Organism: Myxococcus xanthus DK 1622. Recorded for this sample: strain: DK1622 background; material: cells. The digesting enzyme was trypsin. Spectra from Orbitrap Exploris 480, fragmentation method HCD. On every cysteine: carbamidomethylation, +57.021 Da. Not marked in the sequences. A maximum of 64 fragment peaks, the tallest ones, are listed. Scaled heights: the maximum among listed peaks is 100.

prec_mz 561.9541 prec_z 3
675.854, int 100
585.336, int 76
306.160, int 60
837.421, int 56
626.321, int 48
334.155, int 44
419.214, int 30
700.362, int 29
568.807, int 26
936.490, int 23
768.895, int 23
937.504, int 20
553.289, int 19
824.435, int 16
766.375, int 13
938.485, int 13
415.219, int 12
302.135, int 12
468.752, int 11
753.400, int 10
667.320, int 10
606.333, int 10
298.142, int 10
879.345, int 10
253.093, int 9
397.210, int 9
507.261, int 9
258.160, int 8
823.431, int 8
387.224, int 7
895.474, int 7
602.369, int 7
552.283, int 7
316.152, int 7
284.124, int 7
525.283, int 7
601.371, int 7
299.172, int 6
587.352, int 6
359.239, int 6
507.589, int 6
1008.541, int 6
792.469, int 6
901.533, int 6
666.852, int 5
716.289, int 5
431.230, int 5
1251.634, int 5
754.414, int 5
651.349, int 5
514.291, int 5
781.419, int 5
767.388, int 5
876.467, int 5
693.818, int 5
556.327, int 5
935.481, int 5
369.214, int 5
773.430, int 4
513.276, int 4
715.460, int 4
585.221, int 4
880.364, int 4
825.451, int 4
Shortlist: {"FWVDSLVHDPEALR": 0.99}
Modifications: none
Molecular formula: C78H114N20O22
Calculated monoisotopic mass: 1682.8417 Da
Matched intensity: 65%
Bonds covered: 9 of 13
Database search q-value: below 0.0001
Source protein: 2-amino-3-carboxymuconate-6-semialdehyde decarboxylase (MXAN_0918, Q1DDU4)
Species: Myxococcus xanthus
Order not fixed by the main ion series: S5-L6, P10-E11, A12-R14
Marked peaks: 253.093 int HD; 284.124 int VDS-H2O; 298.142 int PEA; 302.135 int VDS; 306.160 a2; 316.152 int DSL; 334.155 b2; 359.239 y3; 415.219 int VDSL; 419.214 y7²⁺; 468.752 y8²⁺; 568.807 y10²⁺; 585.336 y5; 626.321 y11²⁺; 666.852 y12-H2O²⁺; 675.854 y12²⁺; 700.362 y6; 768.895 y13²⁺; 837.421 y7; 936.490 y8; 1251.634 y11
Likely also present: ALNAFANVFR [z=2] - 299.172 b3; 606.333 y5; 753.400 y6; 938.485 y8